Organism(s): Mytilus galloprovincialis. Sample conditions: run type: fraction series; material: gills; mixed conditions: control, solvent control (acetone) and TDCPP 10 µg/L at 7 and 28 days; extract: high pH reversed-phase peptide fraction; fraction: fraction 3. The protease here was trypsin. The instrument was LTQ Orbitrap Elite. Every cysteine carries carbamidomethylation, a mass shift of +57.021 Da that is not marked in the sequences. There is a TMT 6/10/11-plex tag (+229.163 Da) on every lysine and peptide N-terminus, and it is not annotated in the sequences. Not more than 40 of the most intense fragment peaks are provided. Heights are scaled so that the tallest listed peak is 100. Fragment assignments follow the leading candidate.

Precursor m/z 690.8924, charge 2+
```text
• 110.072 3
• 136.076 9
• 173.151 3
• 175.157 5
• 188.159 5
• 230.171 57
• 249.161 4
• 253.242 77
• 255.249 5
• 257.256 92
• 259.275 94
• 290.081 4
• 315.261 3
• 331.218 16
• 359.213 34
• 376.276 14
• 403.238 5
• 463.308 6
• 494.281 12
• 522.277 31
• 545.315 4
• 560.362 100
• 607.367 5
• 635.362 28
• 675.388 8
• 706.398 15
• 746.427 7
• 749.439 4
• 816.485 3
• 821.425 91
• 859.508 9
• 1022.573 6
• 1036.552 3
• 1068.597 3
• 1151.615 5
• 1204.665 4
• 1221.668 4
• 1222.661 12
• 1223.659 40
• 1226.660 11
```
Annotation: y1 +K at 376.276 | y2 +S at 463.308 | y3 +P at 560.362 | y4 +D at 675.388 | y5 +A at 746.427 | y6 +L at 859.508 | y7 +Y at 1022.573 | b1 +E at 359.213 | b2 +Y at 522.277 | b3 +L at 635.362 | b4 +A at 706.398 | b5 +D at 821.425 | a1 at 331.218 | a2 at 494.281 | a3 at 607.367 | Imm-Y at 136.076 | tag ion at 230.171
Top candidate: EYLADPSK
Confidence: 0.99
Elemental formula: C57[13C]8H103N11[15N]2O19 | Monoisotopic mass: 1379.7702 Da | Precursor mass error: +0.0 ppm | Share of listed intensity explained: 53% | Cleavages seen: 7 of 7 | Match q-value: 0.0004 | Stretches of unproven order: none